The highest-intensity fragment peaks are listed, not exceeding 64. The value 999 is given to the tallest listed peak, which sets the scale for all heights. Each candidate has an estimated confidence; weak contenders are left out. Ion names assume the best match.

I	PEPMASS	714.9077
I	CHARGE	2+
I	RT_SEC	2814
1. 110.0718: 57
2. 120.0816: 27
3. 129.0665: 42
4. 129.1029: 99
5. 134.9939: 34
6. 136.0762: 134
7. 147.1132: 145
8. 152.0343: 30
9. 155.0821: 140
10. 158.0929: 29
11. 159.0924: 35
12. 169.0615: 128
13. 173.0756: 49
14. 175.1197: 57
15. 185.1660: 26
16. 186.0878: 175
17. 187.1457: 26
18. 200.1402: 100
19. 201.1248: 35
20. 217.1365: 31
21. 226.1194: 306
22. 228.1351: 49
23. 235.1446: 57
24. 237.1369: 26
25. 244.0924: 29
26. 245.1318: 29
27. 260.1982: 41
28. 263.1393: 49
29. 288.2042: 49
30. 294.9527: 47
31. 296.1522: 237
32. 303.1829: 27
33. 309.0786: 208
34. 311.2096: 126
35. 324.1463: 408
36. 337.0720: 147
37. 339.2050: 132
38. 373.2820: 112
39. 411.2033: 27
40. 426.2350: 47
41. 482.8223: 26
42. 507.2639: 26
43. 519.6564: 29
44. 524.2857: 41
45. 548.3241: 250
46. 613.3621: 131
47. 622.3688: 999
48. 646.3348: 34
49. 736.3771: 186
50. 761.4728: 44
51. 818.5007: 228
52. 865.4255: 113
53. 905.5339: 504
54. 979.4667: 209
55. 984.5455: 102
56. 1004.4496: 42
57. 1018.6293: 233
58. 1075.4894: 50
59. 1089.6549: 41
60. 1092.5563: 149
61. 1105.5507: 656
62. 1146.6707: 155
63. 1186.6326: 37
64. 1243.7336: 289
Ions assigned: [(129.07, "int. GA"), (129.10, "y1-H2O"), (147.11, "y1"), (155.08, "int. PG"), (158.09, "a2"), (169.06, "b2-NH3"), (186.09, "b2"), (201.12, "int. LS"), (226.12, "int. QP"), (260.20, "y2"), (339.21, "int. PGAL"), (373.28, "y3"), (411.20, "b5"), (426.24, "int. PGALS"), (524.29, "b6"), (613.36, "y13-H2O++"), (622.37, "y13++"), (761.47, "y7"), (818.50, "y8"), (905.53, "y9"), (1089.65, "y11"), (1146.67, "y12"), (1243.73, "y13")]
Rank 1: GQPGALSGTTSVLIK
Match confidence: 0.99
Could also be: none in contention
Elemental formula: C62H109N17O21 | Calculated monoisotopic mass: 1427.7984 Da | Error: +1.7 ppm | Backbone bonds with an ion: 10 of 14 | Source protein: Cadherin-19 (CDH19, Q9H159) | Location: 231-245 | Protein's organism: Homo sapiens | Stretches of unproven order: G1-Q2, T9-V12

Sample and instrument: Sample origin: Homo sapiens. The fragmentation method was HCD.